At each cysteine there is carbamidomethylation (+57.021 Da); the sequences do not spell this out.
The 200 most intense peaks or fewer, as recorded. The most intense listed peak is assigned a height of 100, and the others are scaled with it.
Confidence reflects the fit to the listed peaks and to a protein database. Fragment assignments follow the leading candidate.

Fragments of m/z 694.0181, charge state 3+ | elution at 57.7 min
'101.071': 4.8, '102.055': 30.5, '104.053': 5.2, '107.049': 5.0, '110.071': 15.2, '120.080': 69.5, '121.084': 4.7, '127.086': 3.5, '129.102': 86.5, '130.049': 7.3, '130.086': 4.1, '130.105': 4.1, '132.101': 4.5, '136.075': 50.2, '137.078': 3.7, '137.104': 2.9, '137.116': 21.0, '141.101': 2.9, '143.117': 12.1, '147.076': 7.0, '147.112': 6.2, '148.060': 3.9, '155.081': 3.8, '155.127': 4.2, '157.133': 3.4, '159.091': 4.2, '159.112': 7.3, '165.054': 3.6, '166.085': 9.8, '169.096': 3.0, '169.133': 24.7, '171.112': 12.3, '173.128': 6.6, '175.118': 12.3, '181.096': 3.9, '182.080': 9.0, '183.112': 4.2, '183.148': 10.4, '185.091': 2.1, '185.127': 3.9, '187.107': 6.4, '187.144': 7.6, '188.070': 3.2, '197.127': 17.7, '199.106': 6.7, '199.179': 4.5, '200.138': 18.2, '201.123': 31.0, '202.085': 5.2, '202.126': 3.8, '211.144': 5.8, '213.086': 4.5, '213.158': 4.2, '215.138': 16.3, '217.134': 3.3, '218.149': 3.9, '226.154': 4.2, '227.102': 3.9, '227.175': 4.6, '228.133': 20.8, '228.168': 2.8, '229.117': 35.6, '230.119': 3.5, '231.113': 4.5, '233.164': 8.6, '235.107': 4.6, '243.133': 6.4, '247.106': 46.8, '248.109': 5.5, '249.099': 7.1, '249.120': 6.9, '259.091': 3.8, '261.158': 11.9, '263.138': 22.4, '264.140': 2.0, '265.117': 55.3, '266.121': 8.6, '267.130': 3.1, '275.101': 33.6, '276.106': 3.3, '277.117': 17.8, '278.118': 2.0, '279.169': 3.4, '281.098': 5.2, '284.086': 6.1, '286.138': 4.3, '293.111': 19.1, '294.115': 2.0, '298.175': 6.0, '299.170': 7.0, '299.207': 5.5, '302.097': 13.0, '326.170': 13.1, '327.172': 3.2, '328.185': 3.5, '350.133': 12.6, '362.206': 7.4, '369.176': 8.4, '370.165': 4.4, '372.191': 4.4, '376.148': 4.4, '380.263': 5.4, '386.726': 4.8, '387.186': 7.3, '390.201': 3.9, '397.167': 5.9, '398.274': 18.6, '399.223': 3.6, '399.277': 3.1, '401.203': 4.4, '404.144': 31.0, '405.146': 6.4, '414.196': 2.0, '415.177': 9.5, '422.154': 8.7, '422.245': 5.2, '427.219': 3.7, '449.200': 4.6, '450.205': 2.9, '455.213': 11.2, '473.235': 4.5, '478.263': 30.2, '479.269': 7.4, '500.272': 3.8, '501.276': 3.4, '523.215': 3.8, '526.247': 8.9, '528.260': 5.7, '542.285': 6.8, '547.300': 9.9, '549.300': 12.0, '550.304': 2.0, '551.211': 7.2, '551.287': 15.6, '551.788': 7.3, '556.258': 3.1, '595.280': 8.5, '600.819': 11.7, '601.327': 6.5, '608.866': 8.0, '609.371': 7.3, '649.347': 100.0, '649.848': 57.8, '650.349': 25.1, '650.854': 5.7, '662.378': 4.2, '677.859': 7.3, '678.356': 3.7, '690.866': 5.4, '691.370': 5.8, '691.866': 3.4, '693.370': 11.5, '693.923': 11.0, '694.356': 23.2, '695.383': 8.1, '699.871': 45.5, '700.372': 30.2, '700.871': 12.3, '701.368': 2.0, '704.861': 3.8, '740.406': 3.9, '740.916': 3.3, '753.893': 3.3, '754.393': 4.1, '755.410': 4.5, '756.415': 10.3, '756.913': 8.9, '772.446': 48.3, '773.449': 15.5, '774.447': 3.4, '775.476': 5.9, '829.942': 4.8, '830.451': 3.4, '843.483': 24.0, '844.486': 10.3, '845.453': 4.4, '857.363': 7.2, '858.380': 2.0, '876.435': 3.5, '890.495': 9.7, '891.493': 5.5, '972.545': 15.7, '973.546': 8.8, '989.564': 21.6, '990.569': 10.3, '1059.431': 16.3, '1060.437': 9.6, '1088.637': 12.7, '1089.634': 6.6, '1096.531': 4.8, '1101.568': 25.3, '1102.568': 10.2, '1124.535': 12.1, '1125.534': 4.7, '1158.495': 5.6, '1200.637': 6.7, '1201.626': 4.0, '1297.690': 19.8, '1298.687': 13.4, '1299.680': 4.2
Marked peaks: 175.118 = y1; 547.300 = y5; 772.446 = y7; 386.726 = y7 2+; 843.483 = y8; 422.245 = y8 2+; 1101.568 = y10; 551.287 = y10 2+; 1200.637 = y11; 600.819 = y11 2+; 1297.690 = y12; 649.347 = y12 2+; 699.871 = y13 2+; 756.415 = y14 2+; 829.942 = y15 2+; 293.111 = b2; 422.154 = b3; 542.285 = y10-H2O 2+; 690.866 = y13-H2O 2+; 275.101 = b2-H2O; 404.144 = b3-H2O; 551.211 = b4-H2O; 102.055 = a1; 265.117 = a2; 141.101 = int AP-CO; 157.133 = int LA-CO; 169.096 = int AP; 169.133 = int PV-CO; 171.112 = int TP-CO; 181.096 = int TP-H2O; 185.127 = int LA; 187.144 = int LT-CO; 197.127 = int PV; 199.106 = int TP; 201.123 = int VE-CO; 215.138 = int LT; 226.154 = int PK; 229.117 = int VE; 233.164 = int FL-CO; 259.091 = int EE; 261.158 = int FL; 277.117 = int EF; 298.175 = int TPV; 326.170 = int PVE; 362.206 = int FLT; 372.191 = int EFL-H2O; 390.201 = int EFL; 427.219 = int TPVE; 455.213 = int PVEE; 526.247 = int PVEEA; 104.053 = imm(M); 120.080 = imm(F); 136.075 = imm(Y); 121.084 = imm(F) isotope; 137.078 = imm(Y) isotope; 202.126 = int VE-CO isotope; 230.119 = int VE isotope; 266.121 = a2 isotope; 276.106 = b2-H2O isotope; 278.118 = int EF isotope; 294.115 = b2 isotope; 327.172 = int PVE isotope; 405.146 = b3-H2O isotope; 551.788 = y10 2+ isotope; 649.848 = y12 2+ isotope; 650.349 = y12 2+ 2nd isotope; 650.854 = y12 2+ 3rd isotope; 691.370 = y13-H2O 2+ isotope; 691.866 = y13-H2O 2+ 2nd isotope; 700.372 = y13 2+ isotope; 700.871 = y13 2+ 2nd isotope; 701.368 = y13 2+ 3rd isotope; 756.913 = y14 2+ isotope; 773.449 = y7 isotope; 774.447 = y7 2nd isotope; 830.451 = y15 2+ isotope; 844.486 = y8 isotope; 1102.568 = y10 isotope; 1298.687 = y12 isotope; 1299.680 = y12 2nd isotope
Hits:
- EYEFLTPVEEAPKGMLAR (secure)
Modified residues: none; Chemical formula: C94H146N22O29S; Mass error: -1.1 ppm; Intensity explained: 55%; Bonds covered: 11 of 17; Order not shown by the fragments: E1-Y2, P12-K13, G14-A17

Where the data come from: The sample comes from Homo sapiens. Sample conditions: material: cell lysate; method: SILAC, Q Exactive; silac pair: MCF-10A vs MCF-7. Fragmentation type: HCD.